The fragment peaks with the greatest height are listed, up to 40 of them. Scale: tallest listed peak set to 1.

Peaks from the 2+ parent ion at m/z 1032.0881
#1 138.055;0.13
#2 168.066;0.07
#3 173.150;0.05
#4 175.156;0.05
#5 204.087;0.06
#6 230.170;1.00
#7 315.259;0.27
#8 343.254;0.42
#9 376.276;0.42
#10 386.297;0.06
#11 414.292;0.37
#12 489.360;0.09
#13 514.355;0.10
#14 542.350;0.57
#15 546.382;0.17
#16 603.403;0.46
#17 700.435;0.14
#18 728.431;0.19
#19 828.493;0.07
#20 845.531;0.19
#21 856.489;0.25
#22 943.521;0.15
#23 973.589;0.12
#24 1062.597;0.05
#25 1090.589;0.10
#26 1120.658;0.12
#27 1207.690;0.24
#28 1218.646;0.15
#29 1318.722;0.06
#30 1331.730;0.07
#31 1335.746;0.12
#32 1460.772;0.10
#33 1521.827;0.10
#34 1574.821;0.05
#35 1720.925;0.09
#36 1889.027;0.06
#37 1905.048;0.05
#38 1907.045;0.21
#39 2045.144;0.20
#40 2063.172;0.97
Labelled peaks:
376.28 → y(1) +K(+229.16)
489.36 → y(2) +L
546.38 → y(3) +G
603.40 → y(4) +G
845.53 → y(6) +LE
973.59 → y(7) +Q
1120.66 → y(8) +F
1207.69 → y(9) +S
1335.75 → y(10) +Q
1521.83 → y(11) +W
1720.93 → y(13) +AQ
343.25 → b(1) +(+229.16)-I
414.29 → b(2) +A
542.35 → b(3) +Q
728.43 → b(4) +W
856.49 → b(5) +Q
943.52 → b(6) +S
1090.59 → b(7) +F
1218.65 → b(8) +Q
1331.73 → b(9) +L
1460.77 → b(10) +E
1574.82 → b(12) +GG
1318.72 → y(10)-NH3
315.26 → a(1)
386.30 → a(2)
514.36 → a(3)
700.44 → a(4)
828.49 → a(5)
1062.60 → a(7)
2063.17 → precursor
230.17 → intact tag
Sequences that fit:
1. (+229.16)-IAQWQSFQLEGGLK(+229.16) (confidence 0.99)
PTMs: a TMT 6/10/11-plex tag on the N-terminus and a TMT 6/10/11-plex tag on K14; Molecular formula: C90[13C]8H153N21[15N]2O25; Matched intensity: 89%; Cleavages seen: 13 of 13; Measured neutral mass: 2062.162 Da

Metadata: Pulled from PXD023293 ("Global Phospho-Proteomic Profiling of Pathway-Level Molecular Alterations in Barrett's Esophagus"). organism=Homo sapiens. Experimental condition: material: esophageal biopsy; multiplexed: Barrett's esophagus, paired adjacent normal and non-Barrett's control biopsies. The peptides come from proteins digested with trypsin. The instrument used was Q Exactive HF-X. The peak lists were processed by MaxQuant, which moves fragments of known charge to their 1+ m/z.